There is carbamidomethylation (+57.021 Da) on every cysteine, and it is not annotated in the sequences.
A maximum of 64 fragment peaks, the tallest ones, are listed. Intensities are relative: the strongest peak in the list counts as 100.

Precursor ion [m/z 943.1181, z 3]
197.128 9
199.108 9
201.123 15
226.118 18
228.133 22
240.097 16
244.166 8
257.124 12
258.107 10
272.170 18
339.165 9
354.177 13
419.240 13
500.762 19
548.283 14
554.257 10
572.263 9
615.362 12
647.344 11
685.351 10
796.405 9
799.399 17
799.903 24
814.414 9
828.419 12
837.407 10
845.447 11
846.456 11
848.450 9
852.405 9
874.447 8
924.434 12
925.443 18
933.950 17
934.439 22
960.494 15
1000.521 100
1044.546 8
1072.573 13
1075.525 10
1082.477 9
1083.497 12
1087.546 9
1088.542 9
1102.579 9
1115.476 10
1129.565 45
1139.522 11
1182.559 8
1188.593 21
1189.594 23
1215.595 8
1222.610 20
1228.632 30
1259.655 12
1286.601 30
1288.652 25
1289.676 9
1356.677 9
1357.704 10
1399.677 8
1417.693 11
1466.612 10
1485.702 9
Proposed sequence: EVSQQLEEDGVEQQVEPQQVEFPR, probability 90%
Explained intensity: 38%
Protein: E3 SUMO-protein ligase RanBP2 isoform X1 (ranbp2, A0AC58GFB4)
Species: Danio rerio
Order not fixed by the main ion series: E1-Q5, E7-G10, V11-Q13, P17-Q19, P23-R24
Peak labels:
- 201.123: a2
- 272.170: y2
- 354.177: PQQ internal
- 419.240: y3
- 500.762: y8++
- 548.283: y4
- 554.257: b5-H2O
- 572.263: b5
- 647.344: y5
- 685.351: b6
- 933.950: y16-H2O++
- 934.439: y16-NH3++
- 1000.521: y8
- 1115.476: b10
- 1129.565: y9
- 1228.632: y10
- 1356.677: y11

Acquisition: This sample is of Danio rerio origin. Sample details: material: whole brain homogenate. Protease: trypsin. Run on Q Exactive.